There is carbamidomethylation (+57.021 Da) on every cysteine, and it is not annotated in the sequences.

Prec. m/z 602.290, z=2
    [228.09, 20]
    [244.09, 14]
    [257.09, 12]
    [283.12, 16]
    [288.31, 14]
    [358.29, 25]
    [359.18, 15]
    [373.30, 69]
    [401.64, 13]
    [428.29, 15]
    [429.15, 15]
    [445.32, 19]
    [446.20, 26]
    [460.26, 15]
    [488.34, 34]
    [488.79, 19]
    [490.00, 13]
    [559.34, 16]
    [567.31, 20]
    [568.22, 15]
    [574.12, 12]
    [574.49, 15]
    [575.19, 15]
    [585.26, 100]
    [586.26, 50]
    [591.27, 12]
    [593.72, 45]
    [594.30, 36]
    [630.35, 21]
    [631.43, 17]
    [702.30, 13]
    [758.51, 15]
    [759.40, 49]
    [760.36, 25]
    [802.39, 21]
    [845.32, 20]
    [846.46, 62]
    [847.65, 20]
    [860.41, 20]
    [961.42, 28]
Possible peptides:
1. AGVMSGAGQSNPK: very strong
Modified residues: none
Molecular formula: C48H82N16O18S
Intensity explained: 41%
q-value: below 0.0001
Source protein: Uncharacterized protein (AB1Y20_019941, A0AB34JVW6)
Fragment matches:
228.09  b3
244.09  y2
358.29  y3
359.18  b4
428.29  y4-NH3 or b5-H2O
445.32  y4
446.20  b5
488.79  y10 2+
593.72  parent-H2O 2+
630.35  y6
758.51  y8
759.40  b9
760.36  b9 13C
845.32  y9
846.46  b10
847.65  b10 13C

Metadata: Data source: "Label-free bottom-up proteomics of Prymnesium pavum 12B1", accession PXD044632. The biological material was derived from Prymnesium parvum. Sample details: strain: 12B1; material: lyophilized cell pellet; extract: tryptic peptides (urea/SDS lysate). Proteins were proteolysed with trypsin. Peptides were fragmented with CID and the spectra were recorded on Orbitrap Fusion. Expect fragment mass errors of up to 0.5 m/z.